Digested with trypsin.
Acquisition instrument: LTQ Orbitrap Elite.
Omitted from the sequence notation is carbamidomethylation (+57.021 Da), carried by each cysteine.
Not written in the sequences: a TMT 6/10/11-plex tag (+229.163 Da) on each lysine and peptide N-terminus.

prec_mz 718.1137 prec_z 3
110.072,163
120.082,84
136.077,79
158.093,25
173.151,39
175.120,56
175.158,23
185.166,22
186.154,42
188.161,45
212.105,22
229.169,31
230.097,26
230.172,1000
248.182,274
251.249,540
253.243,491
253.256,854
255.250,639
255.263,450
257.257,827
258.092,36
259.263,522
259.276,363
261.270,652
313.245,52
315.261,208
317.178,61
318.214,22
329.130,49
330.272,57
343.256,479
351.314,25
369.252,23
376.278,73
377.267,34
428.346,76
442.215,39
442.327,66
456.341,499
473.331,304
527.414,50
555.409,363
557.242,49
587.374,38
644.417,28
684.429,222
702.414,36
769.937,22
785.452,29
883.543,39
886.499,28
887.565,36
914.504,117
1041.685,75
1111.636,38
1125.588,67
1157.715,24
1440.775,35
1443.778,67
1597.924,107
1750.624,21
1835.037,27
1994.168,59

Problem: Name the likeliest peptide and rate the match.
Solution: LLVPCALDKPNPK - confident

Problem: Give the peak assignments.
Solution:
  230.172 intact tag
  315.261 a1
  329.130 int(PCA)
  343.256 b1
  376.278 y1
  428.346 a2
  442.215 int(PCAL)
  456.341 b2
  473.331 y2
  527.414 a3
  555.409 b3
  557.242 int(PCALD)
  587.374 y3
  684.429 y4
  914.504 int(PCALDK)
  1041.685 y5
  1111.636 b8
  1597.924 y10

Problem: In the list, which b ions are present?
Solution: b1, b2, b3 and b8.

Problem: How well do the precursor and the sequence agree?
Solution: Error +6.2 ppm vs. calculated m/z 718.1092.